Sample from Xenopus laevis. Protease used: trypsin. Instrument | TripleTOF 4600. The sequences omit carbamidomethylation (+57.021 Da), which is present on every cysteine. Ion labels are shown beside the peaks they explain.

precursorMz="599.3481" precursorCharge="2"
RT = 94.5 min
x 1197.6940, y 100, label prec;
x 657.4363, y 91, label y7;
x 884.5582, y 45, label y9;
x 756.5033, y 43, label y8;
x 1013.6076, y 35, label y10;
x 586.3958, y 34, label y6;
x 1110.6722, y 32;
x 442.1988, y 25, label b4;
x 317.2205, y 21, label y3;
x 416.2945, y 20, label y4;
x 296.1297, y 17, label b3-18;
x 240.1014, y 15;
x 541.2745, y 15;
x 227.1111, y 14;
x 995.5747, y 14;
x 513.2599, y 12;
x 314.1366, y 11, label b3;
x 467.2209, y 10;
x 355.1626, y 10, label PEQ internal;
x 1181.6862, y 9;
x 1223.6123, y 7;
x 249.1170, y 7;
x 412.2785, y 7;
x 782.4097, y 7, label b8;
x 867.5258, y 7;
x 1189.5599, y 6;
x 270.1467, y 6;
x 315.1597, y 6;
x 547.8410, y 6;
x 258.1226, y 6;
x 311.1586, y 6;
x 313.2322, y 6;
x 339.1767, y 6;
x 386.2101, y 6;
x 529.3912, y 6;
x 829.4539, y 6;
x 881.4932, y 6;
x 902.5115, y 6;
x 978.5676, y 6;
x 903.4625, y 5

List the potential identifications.
SPEQVAGLVGLK
Chance of being right: 0.99

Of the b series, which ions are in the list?
b3, b4 and b8.

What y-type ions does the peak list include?
y3, y4, y6, y7, y8, y9 and y10.

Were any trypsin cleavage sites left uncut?
No site was missed.

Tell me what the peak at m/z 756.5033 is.
At m/z 756.5033: y8, corresponding to the last 8 residues (VAGLVGLK), charge 1+.